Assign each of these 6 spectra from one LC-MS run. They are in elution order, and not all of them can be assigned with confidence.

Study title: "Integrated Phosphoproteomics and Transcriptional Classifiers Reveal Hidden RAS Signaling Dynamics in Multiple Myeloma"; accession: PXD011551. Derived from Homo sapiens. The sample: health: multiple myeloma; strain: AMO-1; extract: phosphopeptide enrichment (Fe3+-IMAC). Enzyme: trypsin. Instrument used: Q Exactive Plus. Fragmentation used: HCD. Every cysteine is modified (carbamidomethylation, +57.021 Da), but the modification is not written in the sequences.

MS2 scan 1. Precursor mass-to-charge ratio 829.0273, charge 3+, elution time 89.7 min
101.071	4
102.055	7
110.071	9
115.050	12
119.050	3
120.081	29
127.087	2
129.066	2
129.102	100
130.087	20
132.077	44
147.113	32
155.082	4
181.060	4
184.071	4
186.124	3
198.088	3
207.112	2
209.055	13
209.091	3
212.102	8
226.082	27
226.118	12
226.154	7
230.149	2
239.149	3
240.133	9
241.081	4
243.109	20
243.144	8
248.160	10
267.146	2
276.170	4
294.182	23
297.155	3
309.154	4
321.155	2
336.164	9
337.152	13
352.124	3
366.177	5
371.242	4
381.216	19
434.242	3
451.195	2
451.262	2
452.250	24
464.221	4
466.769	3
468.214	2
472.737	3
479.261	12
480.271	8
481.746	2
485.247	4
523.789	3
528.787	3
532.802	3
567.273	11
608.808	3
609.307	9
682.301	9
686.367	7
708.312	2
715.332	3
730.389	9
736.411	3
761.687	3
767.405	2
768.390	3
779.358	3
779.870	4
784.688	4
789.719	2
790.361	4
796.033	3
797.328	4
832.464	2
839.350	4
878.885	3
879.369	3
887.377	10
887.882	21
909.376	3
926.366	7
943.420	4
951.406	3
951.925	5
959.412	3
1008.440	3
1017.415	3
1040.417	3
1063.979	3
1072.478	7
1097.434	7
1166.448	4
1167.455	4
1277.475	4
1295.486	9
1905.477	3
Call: NQKNKPGPNIES[+79.9663]GNEDDDASFK as its M+1 isotope
Confidence: more likely than not, 75%
Alternative assignments: NQKNKPGPN[+0.9840]IES[+79.9663]GNEDDDASFK (less likely, 25%)
Protein: Eukaryotic translation initiation factor 5B (EIF5B, O60841)
Matched peaks, taking the likeliest candidate: 129.102 = y(1)-H2O+; 147.113 = y(1)+; 120.081 = immonium F; 226.082 = b(2)-NH3+; 452.250 = y(4)+; 294.182 = y(2)+; 887.882 = y(17)-H3PO4++ isotope; 243.109 = b(2)+; 130.087 = y(1)-NH3+; 381.216 = y(3)+; 479.261 = internal PGPNI; 567.273 = y(5)+; 887.377 = y(17)-H3PO4++; 1295.486 = y(12)-H3PO4+; 682.301 = y(6)+; 102.055 = immonium E; 926.366 = y(8)+; 1072.478 = y(20)-H3PO4++; 1097.434 = y(10)+; 366.177 = internal PGPN; 797.328 = y(7)+; 371.242 = internal KNK; 1167.455 = y(11)-H3PO4+ isotope; 101.071 = immonium Q; 485.247 = b(4)+; 276.170 = y(2)-H2O+; 779.870 = b(14)++; 1166.448 = y(11)-H3PO4+; 1040.417 = y(9)+; 959.412 = b(17)++; 1008.440 = y(19)-H3PO4++; 796.033 = prec-H3PO4+++; 434.242 = y(4)-H2O+; 468.214 = b(4)-NH3+; 767.405 = b(7)+

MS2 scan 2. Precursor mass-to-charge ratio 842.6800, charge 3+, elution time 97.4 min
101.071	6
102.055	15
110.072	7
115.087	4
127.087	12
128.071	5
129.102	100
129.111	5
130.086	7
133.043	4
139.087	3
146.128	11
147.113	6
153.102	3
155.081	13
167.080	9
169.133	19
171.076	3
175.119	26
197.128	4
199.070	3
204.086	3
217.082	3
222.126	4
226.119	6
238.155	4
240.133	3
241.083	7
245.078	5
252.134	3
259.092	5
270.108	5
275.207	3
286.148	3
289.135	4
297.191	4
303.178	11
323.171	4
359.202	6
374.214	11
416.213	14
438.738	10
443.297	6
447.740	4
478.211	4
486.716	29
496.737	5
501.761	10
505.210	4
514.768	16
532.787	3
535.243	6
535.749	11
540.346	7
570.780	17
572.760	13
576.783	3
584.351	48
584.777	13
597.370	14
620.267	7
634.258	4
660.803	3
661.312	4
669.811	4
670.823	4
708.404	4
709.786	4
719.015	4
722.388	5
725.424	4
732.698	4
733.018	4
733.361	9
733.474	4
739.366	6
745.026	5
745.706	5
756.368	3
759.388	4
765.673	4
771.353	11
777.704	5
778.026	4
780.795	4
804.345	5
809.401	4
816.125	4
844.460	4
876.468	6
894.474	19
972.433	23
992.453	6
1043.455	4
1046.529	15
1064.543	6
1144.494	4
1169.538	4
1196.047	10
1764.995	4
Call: KCTDRQNS[+79.9663]PVTS[+79.9663]PGSS[+79.9663]PLAQR
Confidence: more likely than not, 70%
Alternative assignments: KCTDRQNS[+79.9663]PVTS[+79.9663]PGS[+79.9663]SPLAQR (less likely, 20%); KCTDRQNS[+79.9663]PVT[+79.9663]SPGSS[+79.9663]PLAQR (less likely, 10%)
Protein: E3 ubiquitin-protein ligase CBL-B (CBLB, Q13191)
Matched peaks, taking the likeliest candidate: 584.351 = y(5)+; 486.716 = b(8)-H3PO4++; 175.119 = y(1)+; 972.433 = b(8)-H3PO4+; 894.474 = y(9)-H3PO4+; 584.777 = b(10)-H3PO4++; 303.178 = y(2)+; 771.353 = b(6)-H2O+; 374.214 = y(3)+; 101.071 = immonium Q; 992.453 = y(9)+; 535.243 = b(9)-H3PO4++; 496.737 = y(9)++; 289.135 = b(2)+; 447.740 = y(9)-H3PO4++; 133.043 = immonium C(cam); 661.312 = b(5)+; 505.210 = b(4)+; 286.148 = y(2)-NH3+

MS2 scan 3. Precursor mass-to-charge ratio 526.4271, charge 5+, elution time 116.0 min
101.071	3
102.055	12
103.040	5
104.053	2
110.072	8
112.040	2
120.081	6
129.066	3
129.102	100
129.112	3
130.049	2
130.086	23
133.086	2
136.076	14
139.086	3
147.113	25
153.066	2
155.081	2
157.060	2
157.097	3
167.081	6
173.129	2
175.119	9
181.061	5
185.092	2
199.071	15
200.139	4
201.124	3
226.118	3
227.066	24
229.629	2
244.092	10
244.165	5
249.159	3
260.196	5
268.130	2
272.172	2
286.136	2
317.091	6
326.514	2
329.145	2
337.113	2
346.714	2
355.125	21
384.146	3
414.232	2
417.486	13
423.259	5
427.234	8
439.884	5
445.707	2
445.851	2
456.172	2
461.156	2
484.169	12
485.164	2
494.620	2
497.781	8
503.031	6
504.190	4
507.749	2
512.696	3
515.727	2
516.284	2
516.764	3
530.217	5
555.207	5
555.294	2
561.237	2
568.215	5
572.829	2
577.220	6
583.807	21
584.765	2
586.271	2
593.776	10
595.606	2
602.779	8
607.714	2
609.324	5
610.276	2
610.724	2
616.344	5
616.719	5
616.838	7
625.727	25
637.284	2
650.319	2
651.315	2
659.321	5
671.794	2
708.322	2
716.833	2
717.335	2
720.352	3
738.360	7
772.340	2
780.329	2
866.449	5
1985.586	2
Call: S[+79.9663]DQEAKPS[+79.9663]TEDLGDKKEGEYIK as its M+1 isotope
Confidence: less likely, 35%
Alternative assignments: SDQEAKPS[+79.9663]T[+79.9663]EDLGDKKEGEYIK as its M+1 isotope (less likely, 30%); S[+79.9663]DQEAKPST[+79.9663]EDLGDKKEGEYIK as its M+1 isotope (less likely, 25%); S[+79.9663]DQ[+0.9840]EAKPS[+79.9663]TEDLGDKKEGEYIK (less likely, 5%)
Protein: Small ubiquitin-related modifier 1 (SUMO1, P63165)
Matched peaks, taking the likeliest candidate: 129.102 = y(1)-H2O+; 147.113 = y(1)+; 625.727 = b(11)-H3PO4++; 130.086 = y(1)-NH3+; 583.807 = y(10)++; 136.076 = immonium Y; 102.055 = immonium E; 497.781 = y(8)++; 427.234 = y(11)+++; 738.360 = y(6)+; 568.215 = b(10)-H3PO4++; 423.259 = y(3)+; 609.324 = y(5)+; 260.196 = y(2)+; 101.071 = immonium Q; 720.352 = y(6)-H2O+; 555.294 = y(9)++; 329.145 = internal QEA; 286.136 = internal DLG; 414.232 = internal LGDK

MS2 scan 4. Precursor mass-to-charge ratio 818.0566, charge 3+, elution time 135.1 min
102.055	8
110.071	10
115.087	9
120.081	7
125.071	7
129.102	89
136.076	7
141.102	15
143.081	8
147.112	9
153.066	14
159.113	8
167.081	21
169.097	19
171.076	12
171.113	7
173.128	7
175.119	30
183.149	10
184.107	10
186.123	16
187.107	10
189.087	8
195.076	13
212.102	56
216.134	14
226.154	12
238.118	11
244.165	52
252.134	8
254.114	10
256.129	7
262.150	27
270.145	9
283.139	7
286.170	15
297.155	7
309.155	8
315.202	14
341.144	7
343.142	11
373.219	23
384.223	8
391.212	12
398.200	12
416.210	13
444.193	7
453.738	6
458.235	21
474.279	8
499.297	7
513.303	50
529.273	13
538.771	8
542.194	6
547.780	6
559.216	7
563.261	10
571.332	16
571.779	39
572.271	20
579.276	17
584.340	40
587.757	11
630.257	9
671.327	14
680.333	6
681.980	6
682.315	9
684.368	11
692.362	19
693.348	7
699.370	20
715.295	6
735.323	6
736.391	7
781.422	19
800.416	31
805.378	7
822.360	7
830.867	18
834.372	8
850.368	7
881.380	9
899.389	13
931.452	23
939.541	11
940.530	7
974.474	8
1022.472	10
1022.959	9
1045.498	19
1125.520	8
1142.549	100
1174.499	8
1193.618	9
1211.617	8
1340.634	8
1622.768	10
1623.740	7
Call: VSKS[+79.9663]PSPASTSTVPNMTDAPTAPK as its M+1 isotope
Confidence: about even, 50%
Alternative assignments: VSKSPS[+79.9663]PASTSTVPNMTDAPTAPK as its M+1 isotope (about even, 40%)
Protein: Little elongation complex subunit 2 (ICE2, Q659A1)
Matched peaks, taking the likeliest candidate: 1142.549 = y(11)+; 129.102 = y(1)-H2O+; 244.165 = y(2)+; 513.303 = y(5)+; 584.340 = y(6)+; 571.779 = y(11)++; 800.416 = y(8)+; 931.452 = y(9)+; 699.370 = y(7)+; 169.097 = b(2)-H2O+; 1045.498 = y(10)+; 315.202 = b(3)+; 226.154 = y(2)-H2O+; 238.118 = internal SPA-H2O; 343.142 = internal PNM; 187.107 = b(2)+; 563.261 = y(11)-NH3++; 630.257 = internal PNMTDA; 147.112 = y(1)+; 270.145 = internal APT; 1211.617 = b(13)-H3PO4+; 252.134 = internal APT-H2O; 1125.520 = y(11)-NH3+; 159.113 = a(2)+; 834.372 = b(8)+; 384.223 = b(4)-H3PO4+; 559.216 = internal PNMTD; 736.391 = b(8)-H3PO4+; 256.129 = internal SPA; 444.193 = internal PNMT

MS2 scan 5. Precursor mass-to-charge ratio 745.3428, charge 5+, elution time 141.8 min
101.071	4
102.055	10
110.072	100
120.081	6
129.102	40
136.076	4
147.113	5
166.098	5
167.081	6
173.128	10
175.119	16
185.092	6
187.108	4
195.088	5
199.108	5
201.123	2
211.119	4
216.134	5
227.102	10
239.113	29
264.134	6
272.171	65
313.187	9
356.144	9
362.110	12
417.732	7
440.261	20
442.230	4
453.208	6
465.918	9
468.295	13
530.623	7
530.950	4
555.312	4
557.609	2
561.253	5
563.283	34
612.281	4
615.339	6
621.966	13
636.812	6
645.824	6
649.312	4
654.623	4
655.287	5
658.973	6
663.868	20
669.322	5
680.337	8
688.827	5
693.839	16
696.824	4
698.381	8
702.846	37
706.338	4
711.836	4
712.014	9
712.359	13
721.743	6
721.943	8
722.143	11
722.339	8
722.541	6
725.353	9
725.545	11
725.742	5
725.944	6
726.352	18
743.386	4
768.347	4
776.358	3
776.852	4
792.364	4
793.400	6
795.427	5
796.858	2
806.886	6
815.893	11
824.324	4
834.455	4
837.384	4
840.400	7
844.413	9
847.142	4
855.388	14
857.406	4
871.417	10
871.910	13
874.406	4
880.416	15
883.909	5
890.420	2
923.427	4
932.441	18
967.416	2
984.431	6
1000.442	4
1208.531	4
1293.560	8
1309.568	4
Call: HTVDVQLPREDNPEEPSKEITSHEEGGGDVS[+79.9663]PR as its M+2 isotope
Confidence: highly likely, 95%
Mods: phosphorylation on S31; Intensity explained: 55%; Cleavages seen: 10 of 32; Protein: Isoform 3 of Ligand-dependent corepressor (LCOR, Q96JN0-3); Residues the ladder does not order: H1-T2, V3-D4, V5-Q6, L7-D11, P13-E14, P16-E25, G26-S31
Matched peaks: 110.072 = immonium H; 272.171 = y(2)+; 702.846 = b(12)++; 239.113 = b(2)+; 440.261 = y(4)-H3PO4+; 726.352 = y(8)-H3PO4+; 932.441 = y(18)-H3PO4++; 175.119 = y(1)+; 693.839 = b(12)-H2O++; 880.416 = b(15)++; 855.388 = y(9)-H3PO4+; 815.893 = b(14)++; 102.055 = immonium E; 227.102 = internal PE; 173.128 = internal TV-CO; 871.417 = b(15)-H2O++; 356.144 = internal PEE; 313.187 = internal PSK; 680.337 = b(6)+; 840.400 = y(16)-H3PO4++; 645.824 = b(11)++; 806.886 = b(14)-H2O++; 984.431 = y(10)-H3PO4+; 453.208 = b(4)+; 185.092 = internal PS; 167.081 = internal PS-H2O; 216.134 = internal SK; 883.909 = y(17)-H3PO4++; 561.253 = y(11)-H3PO4++; 199.108 = internal PE-CO; 655.287 = y(13)-H3PO4++; 442.230 = internal VDVQ; 1208.531 = y(12)-H3PO4+; 101.071 = immonium Q; 555.312 = internal PSKEI; 211.119 = a(2)+; 824.324 = y(8)+; 654.623 = y(18)+++; 1309.568 = y(13)-H3PO4+; 711.836 = y(14)-H3PO4++; 776.358 = y(15)-H3PO4++; 201.123 = internal TV

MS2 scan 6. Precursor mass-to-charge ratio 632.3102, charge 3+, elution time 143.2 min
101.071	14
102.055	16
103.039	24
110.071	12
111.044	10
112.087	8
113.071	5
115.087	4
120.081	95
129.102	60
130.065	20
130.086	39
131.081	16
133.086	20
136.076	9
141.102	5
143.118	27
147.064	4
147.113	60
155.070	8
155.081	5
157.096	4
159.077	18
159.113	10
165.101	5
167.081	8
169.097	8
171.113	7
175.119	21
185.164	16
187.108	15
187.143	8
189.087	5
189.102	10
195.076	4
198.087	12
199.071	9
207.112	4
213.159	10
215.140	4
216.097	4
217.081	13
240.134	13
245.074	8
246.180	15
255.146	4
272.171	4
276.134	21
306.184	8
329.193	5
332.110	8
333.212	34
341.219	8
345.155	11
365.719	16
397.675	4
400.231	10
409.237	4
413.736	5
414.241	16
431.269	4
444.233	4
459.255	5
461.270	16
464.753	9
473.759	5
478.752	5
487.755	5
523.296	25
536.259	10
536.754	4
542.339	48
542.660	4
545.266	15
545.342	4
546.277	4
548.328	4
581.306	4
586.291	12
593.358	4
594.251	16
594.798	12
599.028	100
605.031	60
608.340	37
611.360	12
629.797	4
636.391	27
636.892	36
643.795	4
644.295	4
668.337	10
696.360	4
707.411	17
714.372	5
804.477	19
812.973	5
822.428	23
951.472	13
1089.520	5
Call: ASVRKS[+79.9663]FSEDVFQSVK as its M+1 isotope
Confidence: more likely than not, 75%
Alternative assignments: ASVRKSFS[+79.9663]EDVFQSVK as its M+1 isotope (less likely, 20%)
Protein: A-kinase anchor protein 11 (AKAP11, Q9UKA4)
Matched peaks, taking the likeliest candidate: 120.081 = immonium F; 129.102 = y(1)-H2O+; 147.113 = y(1)+; 542.339 = b(5)+; 130.086 = y(1)-NH3+; 608.340 = y(5)+; 333.212 = y(3)+; 822.428 = y(7)+; 159.077 = b(2)+; 707.411 = y(6)+; 461.270 = y(4)+; 131.081 = a(2)+; 102.055 = immonium E; 414.241 = b(4)+; 594.251 = b(10)++; 545.266 = b(10)-H3PO4++; 246.180 = y(2)+; 101.071 = immonium Q; 240.134 = b(3)-H2O+; 951.472 = y(8)+; 611.360 = b(6)-H3PO4+; 594.798 = b(11)-H3PO4++; 668.337 = b(12)-H3PO4++; 306.184 = b(6)-H3PO4++; 112.087 = immonium R-NH3; 332.110 = internal SED; 487.755 = b(9)-H3PO4++; 1089.520 = b(10)-H3PO4+; 644.295 = b(11)++ isotope; 536.754 = b(9)++; 643.795 = b(11)++